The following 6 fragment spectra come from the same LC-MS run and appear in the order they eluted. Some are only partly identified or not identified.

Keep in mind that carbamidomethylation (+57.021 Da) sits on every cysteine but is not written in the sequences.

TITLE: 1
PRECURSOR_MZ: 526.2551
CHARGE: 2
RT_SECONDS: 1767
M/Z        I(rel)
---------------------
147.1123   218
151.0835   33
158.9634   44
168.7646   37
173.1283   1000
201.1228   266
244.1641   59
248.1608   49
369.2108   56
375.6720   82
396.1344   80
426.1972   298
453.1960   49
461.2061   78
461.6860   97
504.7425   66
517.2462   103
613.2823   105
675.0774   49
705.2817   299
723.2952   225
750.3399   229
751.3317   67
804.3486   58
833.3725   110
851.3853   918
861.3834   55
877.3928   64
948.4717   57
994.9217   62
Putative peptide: TVTHEDVTK + a sodium ion in place of a proton (+21.982 Da) (site open)
Conf.: high
Fragment matches: 147.1123 = y1, 173.1283 = a2, 201.1228 = b2, 248.1608 = y2, 375.6720 = y6++, 426.1972 = y7++, 453.1960 = b8++, 517.2462 = precursor-H2O++, 613.2823 = y5, 705.2817 = b6, 750.3399 = y6, 804.3486 = b7, 833.3725 = y7-H2O, 851.3853 = y7

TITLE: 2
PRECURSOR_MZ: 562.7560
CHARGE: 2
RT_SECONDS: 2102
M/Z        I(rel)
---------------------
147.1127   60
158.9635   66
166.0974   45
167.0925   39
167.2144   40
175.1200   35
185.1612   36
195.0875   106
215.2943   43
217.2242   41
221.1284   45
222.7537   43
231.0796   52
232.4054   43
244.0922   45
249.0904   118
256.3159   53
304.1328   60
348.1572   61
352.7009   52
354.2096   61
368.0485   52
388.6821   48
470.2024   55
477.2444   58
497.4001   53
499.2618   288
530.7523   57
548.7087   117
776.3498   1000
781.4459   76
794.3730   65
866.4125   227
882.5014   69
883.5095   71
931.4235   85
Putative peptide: M[+15.9949]TVPSDNTSR isolated at M+1
Conf.: very low
Fragment matches: 175.1200 = y1, 231.0796 = b2-H2O, 249.0904 = b2, 348.1572 = b3, 388.6821 = y7++, 477.2444 = y4, 776.3498 = y7

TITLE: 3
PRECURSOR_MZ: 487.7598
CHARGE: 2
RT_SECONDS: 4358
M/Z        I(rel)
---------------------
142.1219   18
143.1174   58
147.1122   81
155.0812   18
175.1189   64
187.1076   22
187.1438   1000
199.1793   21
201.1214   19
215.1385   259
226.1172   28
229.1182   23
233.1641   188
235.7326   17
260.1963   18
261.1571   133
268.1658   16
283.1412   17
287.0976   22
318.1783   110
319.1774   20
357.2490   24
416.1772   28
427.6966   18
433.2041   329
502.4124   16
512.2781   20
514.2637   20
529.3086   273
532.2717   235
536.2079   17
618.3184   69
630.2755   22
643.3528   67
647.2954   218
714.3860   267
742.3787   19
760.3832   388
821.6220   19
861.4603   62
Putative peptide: TLLDVN[+0.9840]GNK
Conf.: very high
Fragment matches: 147.1122 = y1, 187.1438 = a2, 201.1214 = int(LD-CO), 215.1385 = b2, 229.1182 = int(LD), 261.1571 = y2, 287.0976 = int(N[+0.9840]GN), 318.1783 = y3, 416.1772 = y4-NH3, 433.2041 = y4, 532.2717 = y5, 630.2755 = y6-NH3, 647.2954 = y6, 742.3787 = y7-H2O, 760.3832 = y7

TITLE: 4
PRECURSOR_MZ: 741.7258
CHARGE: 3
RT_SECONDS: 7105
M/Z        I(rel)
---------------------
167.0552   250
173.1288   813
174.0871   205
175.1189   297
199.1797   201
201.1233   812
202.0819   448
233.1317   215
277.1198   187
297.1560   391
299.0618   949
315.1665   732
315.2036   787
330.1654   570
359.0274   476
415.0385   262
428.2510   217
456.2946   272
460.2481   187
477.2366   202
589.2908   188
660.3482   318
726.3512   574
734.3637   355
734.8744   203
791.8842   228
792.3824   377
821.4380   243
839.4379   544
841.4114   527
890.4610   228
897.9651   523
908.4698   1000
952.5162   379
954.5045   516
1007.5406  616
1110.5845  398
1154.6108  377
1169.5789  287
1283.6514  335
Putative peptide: NSILLVDYTNHLIHEGVER isolated at M+1
Conf.: very high
Fragment matches: 174.0871 = a2, 175.1189 = y1, 202.0819 = b2, 297.1560 = b3-H2O, 315.1665 = b3, 428.2510 = b4, 460.2481 = y4, 589.2908 = y5, 726.3512 = y6, 734.3637 = y12++, 791.8842 = y13++, 792.3824 = y13++ isotope, 821.4380 = y7-H2O, 839.4379 = y7, 841.4114 = y14++, 897.9651 = y15++, 952.5162 = y8, 954.5045 = y16++

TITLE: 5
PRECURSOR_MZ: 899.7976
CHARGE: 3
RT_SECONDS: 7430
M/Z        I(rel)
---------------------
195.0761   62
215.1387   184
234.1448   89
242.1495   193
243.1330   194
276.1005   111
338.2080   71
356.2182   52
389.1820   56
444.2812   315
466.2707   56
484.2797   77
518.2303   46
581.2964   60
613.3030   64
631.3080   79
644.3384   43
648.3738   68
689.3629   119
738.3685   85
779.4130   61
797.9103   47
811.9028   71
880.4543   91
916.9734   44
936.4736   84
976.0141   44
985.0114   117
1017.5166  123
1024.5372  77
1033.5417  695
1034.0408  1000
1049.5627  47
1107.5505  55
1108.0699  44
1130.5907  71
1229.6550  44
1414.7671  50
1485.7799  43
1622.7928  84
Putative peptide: EIIQM[+15.9949]PPGTVEAGQVIHTMGFPLSK isolated at M+1
Conf.: very high
Fragment matches: 215.1387 = a2, 234.1448 = y2, 242.1495 = int(IQ), 243.1330 = b2, 276.1005 = int(QM[+15.9949]), 338.2080 = b3-H2O, 356.2182 = b3, 389.1820 = int(IQM[+15.9949]), 444.2812 = y4, 466.2707 = b4-H2O, 484.2797 = b4, 613.3030 = b5-H2O, 631.3080 = b5, 648.3738 = y6, 779.4130 = y7, 880.4543 = y8, 936.4736 = y18++, 976.0141 = y19-H2O++, 985.0114 = y19++, 1017.5166 = y9, 1024.5372 = y20-H2O++, 1033.5417 = y20++, 1034.0408 = y20++ isotope, 1130.5907 = y10, 1229.6550 = y11, 1414.7671 = y13, 1485.7799 = y14

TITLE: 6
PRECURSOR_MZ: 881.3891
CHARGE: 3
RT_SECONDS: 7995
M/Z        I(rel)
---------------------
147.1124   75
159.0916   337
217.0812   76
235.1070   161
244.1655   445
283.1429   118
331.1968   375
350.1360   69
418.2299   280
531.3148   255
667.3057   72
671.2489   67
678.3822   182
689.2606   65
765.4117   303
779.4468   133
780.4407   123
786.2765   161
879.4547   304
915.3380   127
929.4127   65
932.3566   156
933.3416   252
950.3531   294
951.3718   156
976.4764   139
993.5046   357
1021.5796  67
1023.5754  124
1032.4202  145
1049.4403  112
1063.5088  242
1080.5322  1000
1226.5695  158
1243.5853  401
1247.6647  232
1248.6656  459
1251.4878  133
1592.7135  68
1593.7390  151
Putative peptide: TDWGDNGGFVSDFYSNNSFLSSPK isolated at M+1
Conf.: very high
Fragment matches: 147.1124 = y1, 159.0916 = immonium W, 217.0812 = b2, 235.1070 = int(SF), 244.1655 = y2, 331.1968 = y3, 350.1360 = int(SDF), 418.2299 = y4, 531.3148 = y5, 671.2489 = b6-H2O, 678.3822 = y6, 689.2606 = b6, 765.4117 = y7, 786.2765 = b8-NH3, 879.4547 = y8, 932.3566 = b9-H2O, 933.3416 = b9-NH3, 950.3531 = b9, 976.4764 = y9-NH3, 993.5046 = y9, 1032.4202 = b10-NH3, 1049.4403 = b10, 1063.5088 = y10-NH3, 1080.5322 = y10, 1226.5695 = y11-NH3, 1243.5853 = y11, 1251.4878 = b12, 1592.7135 = y14

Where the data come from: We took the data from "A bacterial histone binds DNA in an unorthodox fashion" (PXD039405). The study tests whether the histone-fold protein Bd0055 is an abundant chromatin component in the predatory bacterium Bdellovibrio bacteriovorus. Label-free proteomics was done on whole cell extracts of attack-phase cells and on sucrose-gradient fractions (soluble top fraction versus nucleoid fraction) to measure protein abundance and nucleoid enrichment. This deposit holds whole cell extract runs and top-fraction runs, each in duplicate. Recorded for this sample: organism: Bdellovibrio bacteriovorus; material: cells; extract: whole cell extract; method: Q Exactive, HCD, 120 min gradient. The peptides come from proteins digested with trypsin. Dissociation method: HCD.